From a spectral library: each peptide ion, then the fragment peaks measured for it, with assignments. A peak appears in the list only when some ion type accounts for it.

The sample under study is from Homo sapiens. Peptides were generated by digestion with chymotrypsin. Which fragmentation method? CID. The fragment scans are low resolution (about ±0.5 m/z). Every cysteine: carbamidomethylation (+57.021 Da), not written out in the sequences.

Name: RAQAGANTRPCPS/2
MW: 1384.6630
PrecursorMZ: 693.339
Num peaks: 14
460.19 31 y4
463.95 100 b9^2
555.37 28 b6
592.52 46 b11^2
669.38 24 b7
770.42 19 b8
884.52 28 y8-18
909.51 89 b9-17
910.49 63 b9-17+i
926.54 24 b9
959.45 18 y9
1166.60 26 b11-17
1167.61 20 b11-17+i
1229.60 20 y12
Conf.: 99%

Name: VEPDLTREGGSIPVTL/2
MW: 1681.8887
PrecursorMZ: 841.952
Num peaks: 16
429.28 41 y4
726.01 18 b14^2
728.00 55 y14^2
743.47 5 y8
767.51 14 b15-18^2
776.54 16 b15^2
811.56 6 b7
833.00 15 precursor-18^2
997.62 5 b9
1026.58 6 a10
1028.54 4 y10
1054.59 6 b10
1129.68 4 y11
1141.50 4 b11
1254.61 100 b12
1255.58 32 b12+i
Conf.: 99%